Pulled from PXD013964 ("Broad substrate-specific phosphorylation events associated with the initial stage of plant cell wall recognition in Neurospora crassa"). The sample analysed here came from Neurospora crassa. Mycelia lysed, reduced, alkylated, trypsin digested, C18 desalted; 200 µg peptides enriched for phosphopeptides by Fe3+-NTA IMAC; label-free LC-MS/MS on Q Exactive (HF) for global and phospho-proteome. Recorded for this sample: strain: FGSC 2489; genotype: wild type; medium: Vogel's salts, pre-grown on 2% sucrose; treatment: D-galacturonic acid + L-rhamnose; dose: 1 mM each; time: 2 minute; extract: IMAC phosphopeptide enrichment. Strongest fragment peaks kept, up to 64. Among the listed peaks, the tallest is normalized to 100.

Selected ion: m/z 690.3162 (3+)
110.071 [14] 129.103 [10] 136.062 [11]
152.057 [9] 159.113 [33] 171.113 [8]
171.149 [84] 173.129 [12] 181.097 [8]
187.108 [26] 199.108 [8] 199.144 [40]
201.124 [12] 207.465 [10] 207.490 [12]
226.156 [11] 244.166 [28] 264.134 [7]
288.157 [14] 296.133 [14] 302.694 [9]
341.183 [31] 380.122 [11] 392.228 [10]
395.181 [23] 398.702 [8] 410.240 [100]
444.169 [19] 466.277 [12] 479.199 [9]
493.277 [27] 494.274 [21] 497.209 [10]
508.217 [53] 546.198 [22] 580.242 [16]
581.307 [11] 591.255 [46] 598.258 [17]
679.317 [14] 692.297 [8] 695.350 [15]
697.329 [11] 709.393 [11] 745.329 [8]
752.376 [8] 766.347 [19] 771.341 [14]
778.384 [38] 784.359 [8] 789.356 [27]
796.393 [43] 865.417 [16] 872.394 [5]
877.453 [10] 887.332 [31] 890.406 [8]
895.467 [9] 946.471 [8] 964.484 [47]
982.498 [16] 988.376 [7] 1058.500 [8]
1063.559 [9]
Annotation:
y2 +PK 244.17
y4 +PS[+79.9663] 508.22
y7 +PTT[+79.9663] 887.33
y7^2 444.17
y8 +T 988.38
b2 +VV 199.14
b5 +TGH 494.27
b6 +S 581.31
b7 +N 695.35
b8 +T 796.39
b8^2 398.70
b9 +V 895.47
b10 +S 982.50
y1-H2O 129.10
y2-H2O 226.16
y4-H3PO4 410.24
y5-H3PO4 591.26
y5-H3PO4^2 296.13
y6-H3PO4 692.30
y7-H3PO4 789.36
y7-H3PO4^2 395.18
y8-H3PO4 890.41
b8-H2O 778.38
b9-H2O 877.45
b10-H2O 964.48
b11-H2O 1063.56
a2 171.15
a5 466.28
int VS-CO 159.11
int TP-CO 171.11
int VT-CO 173.13
int TP-H2O 181.10
int VS 187.11
int TP 199.11
int VT 201.12
int TVS 288.16
int PTT[+79.9663] 380.12
immonium H 110.07
Top candidate: VVTGHSNTVSVTPTT[+79.9663]PS[+79.9663]PK
How sure: 0.95
Other contenders: none in contention
PTMs: phosphorylation on T15 and phosphorylation on S17; Theoretical neutral mass: 2067.9279 Da; Error: -0.6 ppm; Matched intensity: 73%; Backbone bonds with an ion: 11 of 18; Neutral mass: 2067.927 Da; Order taken from the database: T3-H5, P13-T15, P16-S17, P18-K19